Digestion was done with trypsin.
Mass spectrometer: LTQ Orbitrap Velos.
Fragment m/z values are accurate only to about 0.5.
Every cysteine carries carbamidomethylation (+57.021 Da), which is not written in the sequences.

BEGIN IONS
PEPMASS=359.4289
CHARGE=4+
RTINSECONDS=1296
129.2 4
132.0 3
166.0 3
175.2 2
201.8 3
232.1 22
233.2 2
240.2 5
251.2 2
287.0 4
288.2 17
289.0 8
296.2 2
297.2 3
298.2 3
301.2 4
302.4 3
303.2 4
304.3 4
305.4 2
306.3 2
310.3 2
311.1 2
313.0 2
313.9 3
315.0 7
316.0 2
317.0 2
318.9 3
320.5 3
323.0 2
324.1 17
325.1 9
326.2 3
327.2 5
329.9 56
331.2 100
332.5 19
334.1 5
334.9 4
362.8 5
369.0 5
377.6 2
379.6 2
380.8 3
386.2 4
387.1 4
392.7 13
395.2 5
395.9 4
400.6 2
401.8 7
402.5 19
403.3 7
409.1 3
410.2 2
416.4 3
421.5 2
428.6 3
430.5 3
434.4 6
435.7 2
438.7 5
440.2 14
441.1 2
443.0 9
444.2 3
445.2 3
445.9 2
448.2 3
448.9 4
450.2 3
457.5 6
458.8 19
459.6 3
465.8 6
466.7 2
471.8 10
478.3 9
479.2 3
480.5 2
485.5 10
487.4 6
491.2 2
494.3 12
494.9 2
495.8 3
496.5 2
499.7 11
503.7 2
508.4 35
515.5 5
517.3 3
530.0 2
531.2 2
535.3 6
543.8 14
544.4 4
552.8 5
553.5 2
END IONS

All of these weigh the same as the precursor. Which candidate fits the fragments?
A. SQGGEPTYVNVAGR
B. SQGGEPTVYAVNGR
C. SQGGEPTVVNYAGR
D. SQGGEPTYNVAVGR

D = SQGGEPTYNVAVGR.

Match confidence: 0.95
Peak identities: 232.1 -> y2, 331.2 -> y3, 440.2 -> y8^2, 329.9 -> b4, 508.4 -> b10-H2O^2, 543.8 -> b11-H2O^2